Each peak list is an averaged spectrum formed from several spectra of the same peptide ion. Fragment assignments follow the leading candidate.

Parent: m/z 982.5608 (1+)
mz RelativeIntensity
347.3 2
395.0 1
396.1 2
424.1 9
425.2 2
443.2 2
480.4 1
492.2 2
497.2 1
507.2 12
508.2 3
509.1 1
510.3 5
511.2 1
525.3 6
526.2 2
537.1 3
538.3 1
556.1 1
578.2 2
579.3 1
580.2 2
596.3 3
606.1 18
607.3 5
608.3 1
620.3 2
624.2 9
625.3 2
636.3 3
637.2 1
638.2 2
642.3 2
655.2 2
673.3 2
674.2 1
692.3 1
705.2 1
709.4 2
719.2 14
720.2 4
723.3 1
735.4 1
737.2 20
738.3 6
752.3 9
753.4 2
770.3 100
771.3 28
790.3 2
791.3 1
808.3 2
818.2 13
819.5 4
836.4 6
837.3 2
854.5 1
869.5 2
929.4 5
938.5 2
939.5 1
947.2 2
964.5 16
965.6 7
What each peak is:
ion	m/z
y6	770.3
b6	737.2
y6-H2O	752.3
b6-H2O	719.2
b7-H2O	818.2
precursor-H2O	964.5
b6-H2O isotope	720.2
b6 isotope	738.3
y6-H2O isotope	753.4
y6 isotope	771.3
Assignment: LVPYYTVK
Confidence: 99%
Mods: none | Molecular formula: C49H75N9O12 | Matched intensity: 57% | Bonds covered: 2 of 7 | Protein match: 6-phosphogluconate dehydrogenase, decarboxylating (gnd, P00350) | Residues: 51-58

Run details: The sample was taken from Escherichia coli. Spectra were acquired by CID fragmentation. The fragment scans are low resolution (about ±0.5 m/z).